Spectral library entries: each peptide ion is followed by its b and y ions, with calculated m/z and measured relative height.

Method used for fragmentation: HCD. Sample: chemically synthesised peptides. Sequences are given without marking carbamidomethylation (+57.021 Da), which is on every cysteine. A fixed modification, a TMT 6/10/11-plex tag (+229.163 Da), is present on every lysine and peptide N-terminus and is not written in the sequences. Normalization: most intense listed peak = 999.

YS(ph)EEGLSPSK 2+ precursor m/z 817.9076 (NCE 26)
376.276	330	y1
393.234	430	b1
560.232	90	b2
560.361	999	y3
647.393	609	y4
689.274	50	b3
875.339	80	b5
946.541	190	y7
988.423	150	b6
1075.583	220	y8
1242.582	50	y9

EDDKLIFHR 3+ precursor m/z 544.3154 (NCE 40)
175.119	999	y1
312.178	110	y2
359.213	110	b1
459.246	120	y3
473.766	280	b4++
474.240	260	b2
521.840	250	y6++
530.308	589	b5++
572.330	100	y4
579.353	160	y7++
586.850	549	b6++
589.267	420	b3
636.867	90	y8++
660.384	250	b7++
685.414	70	y5
728.914	220	b8++
946.525	30	b4
1059.609	60	b5
1172.693	40	b6

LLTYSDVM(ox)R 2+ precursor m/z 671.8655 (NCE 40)
175.119	999	y1
343.254	839	b1
421.223	110	y3
456.338	360	b2
536.250	10	y4
557.386	340	b3
720.449	100	b4
807.481	70	b5
922.508	589	b6
1000.477	10	y8
1021.577	70	b7
1168.612	20	b8

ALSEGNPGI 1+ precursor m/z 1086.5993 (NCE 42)
189.123	20	y2
286.176	120	y3
301.207	999	b1
414.291	480	b2
501.323	300	b3
630.366	230	b4
687.387	160	b5
801.430	80	b6

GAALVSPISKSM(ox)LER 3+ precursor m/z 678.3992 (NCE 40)
175.119	569	y1
287.192	150	b1
304.162	50	y2
358.229	280	b2
417.246	80	y3
429.266	669	b3
542.350	999	b4
641.418	519	b5
653.374	20	y9++
691.942	80	b10++
728.450	470	b6
735.458	90	b11++
825.503	40	b7
930.039	10	b14++
938.587	100	b8
1025.619	60	b9
1392.772	10	y10

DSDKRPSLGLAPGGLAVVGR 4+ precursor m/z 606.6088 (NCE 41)
175.119	290	y1
232.140	150	y2
331.209	340	y3
345.197	120	b1
354.210	30	b5+++
413.251	230	y9++
415.572	10	b7+++
430.277	400	y4
432.229	30	b2
452.761	40	b4++
453.266	40	b8+++
472.273	280	b9+++
501.314	879	y5
509.968	290	b10+++
530.811	80	b5++
533.647	260	b11+++
547.256	460	b3
565.998	50	b12+++
579.338	20	b6++
585.005	200	b13+++
604.012	360	b14+++
614.398	90	y6
622.854	20	b7++
626.393	130	y17+++
641.707	60	b15+++
665.386	70	b16+++
671.420	360	y7
679.396	40	b8++
693.746	40	y19+++
698.409	20	b17+++
707.906	450	b9++
728.441	999	y8
750.439	709	b19+++
764.448	519	b10++
799.967	400	b11++
825.494	719	y9
848.493	20	b12++
877.004	90	b13++
896.531	100	y10
904.514	10	b4
905.515	370	b14++
962.057	90	b15++
997.575	40	b16++
1009.615	20	y11
1066.637	40	y12
1363.806	40	y15
1414.805	30	b9

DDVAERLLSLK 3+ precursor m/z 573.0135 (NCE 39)
345.197	529	b1
376.276	881	y1
458.240	411	b6++
460.224	999	b2
479.834	294	y6++
489.360	235	y2
559.292	411	b3
576.392	881	y3
629.408	764	y9++
630.330	411	b4
671.382	118	b10++
686.922	529	y10++
689.476	353	y4
759.372	235	b5
802.560	294	y5

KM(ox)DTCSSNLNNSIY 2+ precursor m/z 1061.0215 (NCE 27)
295.165	30	y2
587.428	40	b1
610.283	20	y5
642.820	20	b7++
699.841	150	b8++
723.367	20	y6
734.464	10	b2
756.384	250	b9++
813.405	370	b10++
849.490	180	b3
870.426	589	b11++
913.943	999	b12++
950.538	20	b4
970.484	759	b13++
1197.601	40	b6
1272.552	30	y11
1284.633	20	b7
1398.676	40	b8
1511.760	70	b9
1625.803	20	b10

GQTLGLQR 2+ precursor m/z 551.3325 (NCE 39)
175.119	819	y1
287.192	150	b1
303.178	80	y2
415.250	210	b2
416.262	50	y3
473.283	70	y4
516.298	440	b3
586.367	120	y5
629.382	300	b4
686.403	999	b5
687.415	410	y6
799.488	400	b6
815.473	70	y7
927.546	190	b7

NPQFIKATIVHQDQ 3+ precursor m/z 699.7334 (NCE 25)
147.076	103	y1
262.103	34	y2
344.213	172	b1
390.162	310	y3
527.221	482	y4
593.871	138	b6++
626.289	172	y5
629.390	103	b7++
679.913	207	b8++
691.404	34	y10++
736.456	585	b9++
739.373	34	y6
785.990	999	b10++
854.519	551	b11++
877.494	103	y13++
911.458	34	y8
918.548	34	b12++
976.062	34	b13++

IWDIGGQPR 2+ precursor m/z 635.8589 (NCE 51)
175.119	425	y1
272.172	437	y2
343.254	549	b1
400.230	37	y3
457.252	50	y4
514.273	87	y5
529.334	125	b2
644.361	999	b3
742.384	50	y7
757.445	37	b4
814.466	75	b5
871.488	25	b6
928.464	37	y8
1096.599	12	b8